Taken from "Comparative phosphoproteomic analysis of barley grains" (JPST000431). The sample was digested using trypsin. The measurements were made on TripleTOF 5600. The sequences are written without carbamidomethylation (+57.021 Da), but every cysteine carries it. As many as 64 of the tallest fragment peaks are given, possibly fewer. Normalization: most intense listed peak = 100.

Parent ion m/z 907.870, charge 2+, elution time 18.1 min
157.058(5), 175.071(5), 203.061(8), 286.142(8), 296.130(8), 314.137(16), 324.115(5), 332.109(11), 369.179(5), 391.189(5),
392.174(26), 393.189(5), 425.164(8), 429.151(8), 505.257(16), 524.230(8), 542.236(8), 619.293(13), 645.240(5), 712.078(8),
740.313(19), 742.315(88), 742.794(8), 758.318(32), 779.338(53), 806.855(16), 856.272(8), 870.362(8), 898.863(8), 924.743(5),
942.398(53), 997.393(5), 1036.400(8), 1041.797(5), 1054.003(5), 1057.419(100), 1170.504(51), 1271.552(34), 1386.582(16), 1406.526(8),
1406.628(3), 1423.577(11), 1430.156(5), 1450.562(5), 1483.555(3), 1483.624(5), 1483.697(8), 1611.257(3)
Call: SDEPDTIDYCNLGCR (0.99)
PTMs: only the fixed ones
Theoretical neutral mass: 1813.7247 Da
Explained intensity: 79%
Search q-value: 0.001
Explained peaks:
157.058(5) none, 175.071(5) a2, 203.061(8) none, 286.142(8) none, 296.130(8) none, 314.137(16) PDT internal, 324.115(5) none, 332.109(11) b3, 369.179(5) none, 391.189(5) none,
392.174(26) y3, 393.189(5) none, 425.164(8) none, 429.151(8) none, 505.257(16) y4, 524.230(8) none, 542.236(8) none, 619.293(13) y5, 645.240(5) b6, 712.078(8) none,
740.313(19) b7-H2O, 742.315(88) y12^2, 742.794(8) none, 758.318(32) b7, 779.338(53) y6, 806.855(16) y13^2, 856.272(8) none, 870.362(8) none, 898.863(8) parent-H2O^2, 924.743(5) none,
942.398(53) y7, 997.393(5) none, 1036.400(8) b9, 1041.797(5) none, 1054.003(5) none, 1057.419(100) y8, 1170.504(51) y9, 1271.552(34) y10, 1386.582(16) y11, 1406.526(8) b12-NH3,
1406.628(3) none, 1423.577(11) b12, 1430.156(5) none, 1450.562(5) none, 1483.555(3) none, 1483.624(5) y12, 1483.697(8) none, 1611.257(3) none